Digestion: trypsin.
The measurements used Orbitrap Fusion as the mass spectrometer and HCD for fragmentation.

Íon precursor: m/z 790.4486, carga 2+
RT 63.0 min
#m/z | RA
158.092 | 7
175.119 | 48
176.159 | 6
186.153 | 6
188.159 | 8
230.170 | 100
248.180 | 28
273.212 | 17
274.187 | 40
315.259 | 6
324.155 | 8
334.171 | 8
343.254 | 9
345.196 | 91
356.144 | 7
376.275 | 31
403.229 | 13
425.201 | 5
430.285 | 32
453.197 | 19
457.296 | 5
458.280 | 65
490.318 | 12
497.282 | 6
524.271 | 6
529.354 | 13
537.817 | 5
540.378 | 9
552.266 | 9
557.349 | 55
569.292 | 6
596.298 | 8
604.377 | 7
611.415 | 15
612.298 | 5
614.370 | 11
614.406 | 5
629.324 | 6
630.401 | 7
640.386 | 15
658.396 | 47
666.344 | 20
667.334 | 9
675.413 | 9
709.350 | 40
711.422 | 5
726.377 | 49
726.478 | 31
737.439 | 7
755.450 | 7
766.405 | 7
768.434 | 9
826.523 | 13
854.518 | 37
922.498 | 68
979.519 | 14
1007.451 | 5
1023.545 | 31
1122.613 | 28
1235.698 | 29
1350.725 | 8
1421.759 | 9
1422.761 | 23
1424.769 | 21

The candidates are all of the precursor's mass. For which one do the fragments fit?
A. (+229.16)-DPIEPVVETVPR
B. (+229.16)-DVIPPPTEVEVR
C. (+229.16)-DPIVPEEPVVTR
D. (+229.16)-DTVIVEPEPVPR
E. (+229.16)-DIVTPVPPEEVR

(+229.16)-DIVTPVPPEEVR, candidate E. Matched fragment ions of the b and y series: 3 for A, 7 for B, 3 for C, 5 for D and 15 for E.

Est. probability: 99%
Peaks accounted for: 230.170 whole tag, 345.196 b1, 922.498 y8, 458.280 b2, 557.349 b3, 726.377 y6, 175.119 y1, 658.396 b4, 709.350 y6-NH3, 274.187 y2, 854.518 b6, 430.285 a2, 1023.545 y9, 1235.698 y11, 1122.613 y10, 453.197 internal-PPEE, 640.386 b4-H2O, 826.523 a6, 403.229 y3, 529.354 a3, 552.266 internal-PPEEV, 324.155 internal-PPE, 158.092 y1-NH3, 356.144 internal-PEE, 737.439 b5-H2O, 755.450 b5, 630.401 a4, 629.324 y5, 612.298 y5-NH3